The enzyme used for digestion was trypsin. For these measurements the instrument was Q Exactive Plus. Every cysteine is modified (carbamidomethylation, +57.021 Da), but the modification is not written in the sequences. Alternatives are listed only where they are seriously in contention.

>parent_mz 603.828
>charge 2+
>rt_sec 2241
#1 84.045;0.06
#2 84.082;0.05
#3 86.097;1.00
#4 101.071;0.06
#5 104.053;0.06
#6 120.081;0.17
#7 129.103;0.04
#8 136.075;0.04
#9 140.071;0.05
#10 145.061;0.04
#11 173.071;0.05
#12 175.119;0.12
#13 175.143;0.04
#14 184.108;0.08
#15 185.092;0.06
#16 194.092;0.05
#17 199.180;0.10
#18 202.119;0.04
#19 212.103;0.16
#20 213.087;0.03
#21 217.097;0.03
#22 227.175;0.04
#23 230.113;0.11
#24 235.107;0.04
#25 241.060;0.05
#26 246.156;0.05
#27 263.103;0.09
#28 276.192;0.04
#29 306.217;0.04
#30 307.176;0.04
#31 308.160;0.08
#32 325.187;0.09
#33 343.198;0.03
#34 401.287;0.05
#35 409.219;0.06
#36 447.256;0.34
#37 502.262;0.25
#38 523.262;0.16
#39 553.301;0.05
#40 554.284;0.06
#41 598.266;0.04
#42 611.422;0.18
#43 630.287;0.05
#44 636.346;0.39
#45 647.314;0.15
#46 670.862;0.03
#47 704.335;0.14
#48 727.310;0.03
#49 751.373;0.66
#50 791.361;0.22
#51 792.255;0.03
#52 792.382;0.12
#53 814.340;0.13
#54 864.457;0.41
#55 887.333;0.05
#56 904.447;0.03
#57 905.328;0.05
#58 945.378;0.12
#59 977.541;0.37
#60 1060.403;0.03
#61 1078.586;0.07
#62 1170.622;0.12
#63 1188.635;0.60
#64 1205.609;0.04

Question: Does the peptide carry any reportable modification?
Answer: No modifications to list.

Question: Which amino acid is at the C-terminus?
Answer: It is arginine (R).

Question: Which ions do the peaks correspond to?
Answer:
- 175.119: y1 +R
- 246.156: y2 +A
- 409.219: y3 +Y
- 523.262: y4 +N
- 636.346: y5 +L
- 751.373: y6 +D
- 864.457: y7 +L
- 977.541: y8 +L
- 1078.586: y9 +T
- 230.113: b2 +QT
- 343.198: b3 +L
- 212.103: b2-H2O
- 213.087: b2-NH3
- 325.187: b3-H2O
- 553.301: b5-H2O
- 554.284: b5-NH3
- 101.071: a1
- 202.119: a2
- 199.180: internal LL-CO
- 227.175: internal LL
- 235.107: internal YA
- 84.045: imm. Q-NH3
- 86.097: imm. L/I
- 136.075: imm. Y

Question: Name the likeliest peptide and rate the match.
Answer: QTLLDLNYAR
Estimated confidence: almost certain, 99%
Next best: none
Probable co-eluting peptide: FDMSEYMER/2 at m/z 604.24, with b2 263.103, y4 598.266, y5 727.310, y6 814.340, y7 945.378, y8 1060.403